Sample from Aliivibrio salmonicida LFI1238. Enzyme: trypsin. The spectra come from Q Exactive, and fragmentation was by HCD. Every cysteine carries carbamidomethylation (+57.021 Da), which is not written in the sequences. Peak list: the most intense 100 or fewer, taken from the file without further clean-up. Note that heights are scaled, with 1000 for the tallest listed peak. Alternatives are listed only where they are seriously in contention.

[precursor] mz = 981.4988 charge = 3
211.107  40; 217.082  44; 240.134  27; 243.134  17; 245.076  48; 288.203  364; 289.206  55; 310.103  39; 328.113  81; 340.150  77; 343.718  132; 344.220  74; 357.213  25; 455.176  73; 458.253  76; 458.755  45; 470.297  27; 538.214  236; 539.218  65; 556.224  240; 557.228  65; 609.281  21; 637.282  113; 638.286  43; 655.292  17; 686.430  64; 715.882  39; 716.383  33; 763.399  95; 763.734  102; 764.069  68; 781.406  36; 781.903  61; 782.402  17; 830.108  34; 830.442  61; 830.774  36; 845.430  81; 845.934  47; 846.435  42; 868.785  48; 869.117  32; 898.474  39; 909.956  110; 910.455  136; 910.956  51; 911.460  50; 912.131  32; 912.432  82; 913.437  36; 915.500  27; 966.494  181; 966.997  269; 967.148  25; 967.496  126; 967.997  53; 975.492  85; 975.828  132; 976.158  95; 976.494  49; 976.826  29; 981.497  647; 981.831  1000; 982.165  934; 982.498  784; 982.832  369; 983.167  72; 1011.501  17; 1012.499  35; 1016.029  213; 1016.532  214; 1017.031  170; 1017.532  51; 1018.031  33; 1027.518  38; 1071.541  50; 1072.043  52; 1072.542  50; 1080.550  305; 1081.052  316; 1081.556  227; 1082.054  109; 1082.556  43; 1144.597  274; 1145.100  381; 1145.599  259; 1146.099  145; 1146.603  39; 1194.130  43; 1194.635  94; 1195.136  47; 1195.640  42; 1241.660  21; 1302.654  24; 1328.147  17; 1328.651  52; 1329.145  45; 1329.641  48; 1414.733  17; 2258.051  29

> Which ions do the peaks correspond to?
211.107 b2, 217.082 internal DT, 243.134 internal LE, 245.076 internal ED, 288.203 y2, 289.206 y2 isotope, 340.150 b3, 343.718 y5++, 344.220 y5++ isotope, 357.213 internal VKE, 455.176 b4, 458.253 y8++, 458.755 y8++ isotope, 470.297 internal KEVL, 538.214 b5-H2O, 539.218 b5-H2O isotope, 556.224 b5, 557.228 b5 isotope, 637.282 b6-H2O, 638.286 b6-H2O isotope, 655.292 b6, 686.430 y5, 715.882 y13++, 716.383 y13++ isotope, 781.406 y14++, 781.903 y14++ isotope, 782.402 y14++ 2nd isotope, 845.430 y15++, 845.934 y15++ isotope, 846.435 y15++ 2nd isotope, 898.474 y8-NH3, 909.956 y16++, 910.455 y16++ isotope, 910.956 y16++ 2nd isotope, 911.460 y24+++, 912.432 b8, 913.437 b8 isotope, 915.500 y8, 966.494 y17++, 966.997 y17++ isotope, 967.496 y17++ 2nd isotope, 967.997 y17++ 3rd isotope, 975.492 precursor-H2O+++, 975.828 precursor-H2O+++ isotope, 976.158 precursor-H2O+++ 2nd isotope, 976.494 precursor-H2O+++ 3rd isotope, 981.497 precursor+++, 981.831 precursor+++ isotope, 982.165 precursor+++ 2nd isotope, 982.498 precursor+++ 3rd isotope, 1011.501 b9, 1016.029 y18++, 1016.532 y18++ isotope, 1017.031 y18++ 2nd isotope, 1017.532 y18++ 3rd isotope, 1027.518 y9-NH3, 1071.541 y19-H2O++, 1072.043 y19-H2O++ isotope, 1072.542 y19-H2O++ 2nd isotope, 1080.550 y19++, 1081.052 y19++ isotope, 1081.556 y19++ 2nd isotope, 1082.054 y19++ 3rd isotope, 1144.597 y20++, 1145.100 y20++ isotope, 1145.599 y20++ 2nd isotope, 1146.099 y20++ 3rd isotope, 1194.130 y21++, 1194.635 y21++ isotope, 1195.136 y21++ 2nd isotope, 1195.640 y21++ 3rd isotope, 1328.147 b24++, 1328.651 b24++ isotope, 1329.145 b24++ 2nd isotope, 1329.641 b24++ 3rd isotope

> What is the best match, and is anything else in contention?
(pyro)-QVEDTVKEVLEQMATTLEGGDRIEIR 99%